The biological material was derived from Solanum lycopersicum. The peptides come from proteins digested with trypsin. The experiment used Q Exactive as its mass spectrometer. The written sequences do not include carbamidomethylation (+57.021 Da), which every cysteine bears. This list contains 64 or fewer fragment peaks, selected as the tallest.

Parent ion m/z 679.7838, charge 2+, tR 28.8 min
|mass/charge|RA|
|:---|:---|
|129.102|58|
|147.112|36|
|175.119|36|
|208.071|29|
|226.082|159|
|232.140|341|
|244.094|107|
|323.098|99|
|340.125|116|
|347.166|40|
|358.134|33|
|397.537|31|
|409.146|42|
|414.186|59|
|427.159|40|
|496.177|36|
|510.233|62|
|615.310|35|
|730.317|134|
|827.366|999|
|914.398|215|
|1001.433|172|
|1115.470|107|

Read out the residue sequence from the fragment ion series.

The precursor has m/z 679.7838 and charge 2+, which gives a neutral mass of 1357.553 Da.

y ladder (C-terminus first), start = water + proton (19.018):
y1 175.119: +156.101 = R
y2 232.140: +57.021 = G
y3 347.166: +115.026 = D
y4 510.233: +163.067 = Y
y6 730.317: +220.084 = maybe G + Y; order not shown
y7 827.366: +97.049 = P
y8 914.398: +87.032 = S
y9 1001.433: +87.035 = S
y10 1115.470: +114.037 = N
MH+ minus the last y ion: 243.09 = maybe D + Q, or E + N, or G + W; order not shown

The b ladder begins at 1.007 (a proton) and is read from the N-terminus:
b2 244.094: +243.087 = maybe D + Q, or E + N, or G + W; order not shown
b3 358.134: +114.040 = N

These singly charged ions give only part of the sequence: (243.087 Da)NSSP(220.084 Da)YDGR.

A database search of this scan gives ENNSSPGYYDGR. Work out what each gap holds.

EN weighs 243.086, for the gap of 243.087.
GY weighs 220.085, for the gap of 220.084.
Its calculated mass is 1357.553 Da, and the precursor gives 1357.553.

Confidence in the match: high, 99%
Fragment matches: 175.12 [y1]; 226.08 [b2-18]; 232.14 [y2]; 244.09 [b2]; 340.13 [b3-18]; 347.17 [y3]; 358.13 [b3]; 414.19 [y7^2]; 427.16 [b4-18]; 510.23 [y4]; 730.32 [y6]; 827.37 [y7]; 914.40 [y8]; 1001.43 [y9]; 1115.47 [y10]